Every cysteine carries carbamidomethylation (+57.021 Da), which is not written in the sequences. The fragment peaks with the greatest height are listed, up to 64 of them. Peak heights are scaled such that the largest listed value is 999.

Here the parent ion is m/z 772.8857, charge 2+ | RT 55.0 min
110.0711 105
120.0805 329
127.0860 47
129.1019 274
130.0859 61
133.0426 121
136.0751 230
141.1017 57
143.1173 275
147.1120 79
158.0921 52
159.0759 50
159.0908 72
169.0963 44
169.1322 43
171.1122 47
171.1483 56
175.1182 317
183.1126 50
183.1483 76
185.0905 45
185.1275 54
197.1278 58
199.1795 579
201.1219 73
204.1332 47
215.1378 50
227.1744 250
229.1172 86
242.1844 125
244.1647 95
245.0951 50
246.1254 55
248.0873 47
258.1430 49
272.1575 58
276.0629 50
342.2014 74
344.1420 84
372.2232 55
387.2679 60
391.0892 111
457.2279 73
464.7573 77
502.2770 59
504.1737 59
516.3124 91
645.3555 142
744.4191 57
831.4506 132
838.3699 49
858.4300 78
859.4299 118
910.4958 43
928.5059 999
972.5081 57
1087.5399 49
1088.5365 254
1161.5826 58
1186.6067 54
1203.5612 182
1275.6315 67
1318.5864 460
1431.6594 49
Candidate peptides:
1. ILDDCPSVEELVR | 99%
Calculated mass: 1543.7552 Da | Mass error: +1.1 ppm | Bond coverage: 11 of 12 | Protein match: Uncharacterized protein (PTTT1_LOCUS2354, A0A8J9S1R6) | Protein positions: 43-55 | Observed mass: 1543.757 Da | Order taken from the database: L11-V12
What each peak is:
110.0711 105 ?
120.0805 329 ?
127.0860 47 ?
129.1019 274 ?
130.0859 61 ?
133.0426 121 imm(C(cam))
136.0751 230 ?
141.1017 57 ?
143.1173 275 ?
147.1120 79 ?
158.0921 52 y(1)-NH3
159.0759 50 ?
159.0908 72 ?
169.0963 44 ?
169.1322 43 ?
171.1122 47 ?
171.1483 56 ?
175.1182 317 y(1)
183.1126 50 ?
183.1483 76 ?
185.0905 45 internal PS
185.1275 54 ?
197.1278 58 ?
199.1795 579 a(2)
201.1219 73 internal LD-CO
204.1332 47 ?
215.1378 50 ?
227.1744 250 b(2)
229.1172 86 internal LD
242.1844 125 ?
244.1647 95 ?
245.0951 50 ?
246.1254 55 ?
248.0873 47 ?
258.1430 49 ?
272.1575 58 ?
276.0629 50 internal DC
342.2014 74 b(3)
344.1420 84 internal LDD
372.2232 55 ?
387.2679 60 y(3)
391.0892 111 internal DDC
457.2279 73 b(4)
464.7573 77 y(8)^2+
502.2770 59 ?
504.1737 59 internal LDDC
516.3124 91 y(4)
645.3555 142 y(5)
744.4191 57 y(6)
831.4506 132 y(7)
838.3699 49 ?
858.4300 78 ?
859.4299 118 ?
910.4958 43 y(8)-H2O
928.5059 999 y(8)
972.5081 57 ?
1087.5399 49 ?
1088.5365 254 y(9)
1161.5826 58 ?
1186.6067 54 ?
1203.5612 182 y(10)
1275.6315 67 ?
1318.5864 460 y(11)
1431.6594 49 y(12)

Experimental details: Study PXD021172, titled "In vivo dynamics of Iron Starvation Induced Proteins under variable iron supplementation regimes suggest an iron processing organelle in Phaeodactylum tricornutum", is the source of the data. The sample analysed here came from Phaeodactylum tricornutum. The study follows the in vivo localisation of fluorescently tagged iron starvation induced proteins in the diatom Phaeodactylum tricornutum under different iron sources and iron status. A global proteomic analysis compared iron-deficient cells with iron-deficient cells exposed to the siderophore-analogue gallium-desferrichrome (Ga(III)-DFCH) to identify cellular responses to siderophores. Sample details: material: cells. Protease for the digest: trypsin. Recorded on Q Exactive Plus.